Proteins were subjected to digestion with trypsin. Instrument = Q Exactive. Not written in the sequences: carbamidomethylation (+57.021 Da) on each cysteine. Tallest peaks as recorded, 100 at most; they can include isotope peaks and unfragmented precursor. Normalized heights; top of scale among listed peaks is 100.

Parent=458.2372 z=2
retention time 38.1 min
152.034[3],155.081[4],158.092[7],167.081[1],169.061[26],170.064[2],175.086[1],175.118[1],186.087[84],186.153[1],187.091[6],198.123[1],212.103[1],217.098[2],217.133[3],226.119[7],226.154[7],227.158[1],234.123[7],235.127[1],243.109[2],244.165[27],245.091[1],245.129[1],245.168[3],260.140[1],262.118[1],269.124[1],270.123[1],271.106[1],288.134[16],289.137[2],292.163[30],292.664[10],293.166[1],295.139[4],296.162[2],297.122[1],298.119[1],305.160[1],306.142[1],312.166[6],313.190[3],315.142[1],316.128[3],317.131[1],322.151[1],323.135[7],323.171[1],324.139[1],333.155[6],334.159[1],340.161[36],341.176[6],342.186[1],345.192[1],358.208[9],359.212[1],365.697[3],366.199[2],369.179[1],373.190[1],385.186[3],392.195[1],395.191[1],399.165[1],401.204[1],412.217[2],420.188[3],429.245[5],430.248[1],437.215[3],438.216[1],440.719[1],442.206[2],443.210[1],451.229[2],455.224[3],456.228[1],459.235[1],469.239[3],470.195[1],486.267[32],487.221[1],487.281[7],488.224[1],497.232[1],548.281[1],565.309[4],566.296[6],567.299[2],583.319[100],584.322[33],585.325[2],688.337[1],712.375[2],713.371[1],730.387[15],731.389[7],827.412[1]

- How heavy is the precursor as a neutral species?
  That works out to 914.460 Da: (m/z − 1.00728) × 2.

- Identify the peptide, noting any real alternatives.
  * ANFPGANPK - high, 99%

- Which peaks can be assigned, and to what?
  244.165 -> y2, 358.208 -> y3, 429.245 -> y4, 486.267 -> y5, 583.319 -> y6, 292.163 -> y6^2, 730.387 -> y7, 365.697 -> y7^2, 186.087 -> b2, 333.155 -> b3, 226.154 -> y2-18, 412.217 -> y4-17, 469.239 -> y5-17, 566.296 -> y6-17, 169.061 -> b2-17, 315.142 -> b3-18, 316.128 -> b3-17, 158.092 -> a2, 305.160 -> a3, 155.081 -> int(PG), 212.103 -> int(NP), 217.133 -> int(FP-28), 226.119 -> int(PGA), 234.123 -> int(NF-28), 243.109 -> int(GAN), 245.129 -> int(FP), 262.118 -> int(NF), 340.161 -> int(PGAN), 373.190 -> int(FPGA), 437.215 -> int(PGANP), 170.064 -> b2-17 13C, 187.091 -> b2 13C, 227.158 -> y2-18 13C, 235.127 -> int(NF-28) 13C, 245.168 -> y2 13C, 292.664 -> y6^2 13C, 293.166 -> y6^2 13C2, 317.131 -> b3-17 13C, 334.159 -> b3 13C, 359.212 -> y3 13C, 366.199 -> y7^2 13C, 430.248 -> y4 13C, 438.216 -> int(PGANP) 13C, 567.299 -> y6-17 13C, 584.322 -> y6 13C, 585.325 -> y6 13C2, 731.389 -> y7 13C

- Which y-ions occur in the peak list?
  y2, y3, y4, y5, y6 and y7.

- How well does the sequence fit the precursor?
  -1.3 ppm, based on a calculated m/z of 458.2378.